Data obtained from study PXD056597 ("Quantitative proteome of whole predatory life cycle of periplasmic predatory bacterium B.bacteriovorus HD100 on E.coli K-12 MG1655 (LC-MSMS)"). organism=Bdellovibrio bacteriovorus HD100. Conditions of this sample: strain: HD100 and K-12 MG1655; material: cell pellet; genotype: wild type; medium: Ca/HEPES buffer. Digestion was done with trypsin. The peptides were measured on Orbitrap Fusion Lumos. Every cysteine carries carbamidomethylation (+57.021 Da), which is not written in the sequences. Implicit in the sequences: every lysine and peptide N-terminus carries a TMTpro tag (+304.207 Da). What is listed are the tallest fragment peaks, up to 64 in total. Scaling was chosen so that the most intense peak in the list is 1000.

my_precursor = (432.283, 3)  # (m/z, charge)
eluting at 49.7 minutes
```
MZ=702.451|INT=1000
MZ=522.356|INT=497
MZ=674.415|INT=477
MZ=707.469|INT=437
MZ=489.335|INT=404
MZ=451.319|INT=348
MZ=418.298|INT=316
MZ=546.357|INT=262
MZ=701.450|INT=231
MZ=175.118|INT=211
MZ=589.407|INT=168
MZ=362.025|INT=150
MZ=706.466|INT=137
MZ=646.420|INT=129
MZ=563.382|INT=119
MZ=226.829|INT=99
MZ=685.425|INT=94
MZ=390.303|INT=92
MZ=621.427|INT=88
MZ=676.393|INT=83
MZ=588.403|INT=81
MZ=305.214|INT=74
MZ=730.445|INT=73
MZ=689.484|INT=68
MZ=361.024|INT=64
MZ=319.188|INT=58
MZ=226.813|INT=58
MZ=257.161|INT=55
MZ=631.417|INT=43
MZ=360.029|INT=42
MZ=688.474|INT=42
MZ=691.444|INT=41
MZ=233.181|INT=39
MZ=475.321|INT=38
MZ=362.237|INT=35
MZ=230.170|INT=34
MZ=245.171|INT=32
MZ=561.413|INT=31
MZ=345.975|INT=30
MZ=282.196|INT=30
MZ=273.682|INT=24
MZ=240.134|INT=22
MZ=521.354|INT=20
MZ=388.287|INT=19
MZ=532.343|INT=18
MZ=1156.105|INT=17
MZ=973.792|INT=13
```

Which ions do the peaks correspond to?
305.214 is tag ion | 390.303 is a1+ | 418.298 is b1+ | 451.319 is y1+ | 489.335 is b2+ | 522.356 is y2+ | 546.357 is b3+ | 621.427 is y3+ | 646.420 is a4+ | 674.415 is b4+

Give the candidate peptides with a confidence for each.
IAGQVAK
How sure: 0.99

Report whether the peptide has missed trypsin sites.
None were missed.

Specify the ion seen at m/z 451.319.
You are looking at y1+ at m/z 451.319, which corresponds to the last residue (K), charge 1+.

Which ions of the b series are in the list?
b1, b2, b3 and b4.